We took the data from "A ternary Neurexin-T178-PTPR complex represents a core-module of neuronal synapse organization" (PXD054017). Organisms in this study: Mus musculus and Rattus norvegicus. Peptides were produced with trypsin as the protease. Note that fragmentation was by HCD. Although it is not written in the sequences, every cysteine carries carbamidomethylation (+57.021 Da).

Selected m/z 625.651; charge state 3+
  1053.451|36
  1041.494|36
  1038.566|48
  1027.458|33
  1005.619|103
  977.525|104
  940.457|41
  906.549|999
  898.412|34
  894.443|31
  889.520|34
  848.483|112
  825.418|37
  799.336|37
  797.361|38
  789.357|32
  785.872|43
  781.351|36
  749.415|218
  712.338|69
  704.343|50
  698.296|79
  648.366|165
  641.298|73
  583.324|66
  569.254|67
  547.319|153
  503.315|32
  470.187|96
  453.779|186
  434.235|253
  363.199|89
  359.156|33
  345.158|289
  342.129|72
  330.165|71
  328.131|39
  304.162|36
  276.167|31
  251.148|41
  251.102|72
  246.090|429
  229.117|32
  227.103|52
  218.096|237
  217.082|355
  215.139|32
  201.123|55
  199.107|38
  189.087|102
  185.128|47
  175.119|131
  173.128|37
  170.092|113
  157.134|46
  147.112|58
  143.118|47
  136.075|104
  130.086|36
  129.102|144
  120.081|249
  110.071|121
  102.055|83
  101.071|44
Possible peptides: {"SELPEDQVEVTTLASTR": "99%"}
Mods: none
Molecular formula: C78H131N21O32
Calculated mass: 1873.9269 Da
Bond coverage: 11 of 16
Source protein: Diacylglycerol lipase-alpha (Dagla, Q6WQJ1)
Protein's organism: Mus musculus
Marked peaks: Imm-Q (101.071), Imm-E (102.055), y1+ (175.119), a2+ (189.087), b2+ (217.082), y2+ (276.167), b3+ (330.165), PED internal (342.129), y3+ (363.199), y4+ (434.235), PEDQ internal (470.187), y5+ (547.319), PEDQV internal (569.254), y6+ (648.366), PEDQVE internal (698.296), y7+ (749.415), y8+ (848.483), b8+ (898.412), y9+ (977.525), b9+ (1027.458)